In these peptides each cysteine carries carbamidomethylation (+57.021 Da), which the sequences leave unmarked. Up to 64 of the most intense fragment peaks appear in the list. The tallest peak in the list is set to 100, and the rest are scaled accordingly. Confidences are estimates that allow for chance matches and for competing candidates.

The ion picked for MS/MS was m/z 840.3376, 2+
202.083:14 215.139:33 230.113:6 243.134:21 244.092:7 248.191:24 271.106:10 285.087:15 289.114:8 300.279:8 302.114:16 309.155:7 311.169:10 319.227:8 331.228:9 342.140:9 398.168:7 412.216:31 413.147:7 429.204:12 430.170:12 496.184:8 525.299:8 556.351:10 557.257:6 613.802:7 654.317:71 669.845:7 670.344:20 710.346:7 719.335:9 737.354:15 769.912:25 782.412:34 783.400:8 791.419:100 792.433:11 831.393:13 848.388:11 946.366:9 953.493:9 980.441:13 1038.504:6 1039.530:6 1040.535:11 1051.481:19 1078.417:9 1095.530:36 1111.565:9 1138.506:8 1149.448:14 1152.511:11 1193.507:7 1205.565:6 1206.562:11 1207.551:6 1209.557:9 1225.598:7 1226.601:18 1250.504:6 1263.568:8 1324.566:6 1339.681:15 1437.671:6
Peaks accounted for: [(248.191, "y2"), (302.114, "b2"), (331.228, "y3-H3PO4"), (413.147, "b3-NH3"), (429.204, "y3"), (430.170, "b3"), (557.257, "y5"), (654.317, "y6"), (737.354, "y7-H3PO4"), (946.366, "y8-NH3"), (980.441, "y9-H3PO4"), (1051.481, "y10-H3PO4"), (1078.417, "y9"), (1149.448, "y10"), (1152.511, "y11-H3PO4"), (1250.504, "y11")]
Proposed sequence: WDQTADQT[+79.9663]PGAT[+79.9663]PK[+4.0251] 0.99
Modifications: phosphorylation on T8, phosphorylation on T12 and a SILAC label on K14
Chemical formula: C65H96[2H]4N18O30P2
Calculated mass: 1678.6579 Da
Source protein: Splicing factor 3B subunit 1 (SF3B1, O75533)
Position in protein: 200-213
Species: Homo sapiens
Order not fixed by the main ion series: W1-D2, D6-T8, G10-A11, P13-K14

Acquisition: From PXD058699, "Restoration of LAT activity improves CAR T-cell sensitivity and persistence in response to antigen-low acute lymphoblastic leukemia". Sample origin: Homo sapiens. Experimental condition: strain: Jurkat (CD22BBz CAR clone) co-incubated with NALM6; material: cells; time: 15 min co-incubation; extract: phosphopeptides (TiO2 and Fe-NTA enrichment); fraction: high pH fraction 5. Proteins were proteolysed with trypsin. Mass spectrometer: Q Exactive HF-X. Fragmentation method: HCD.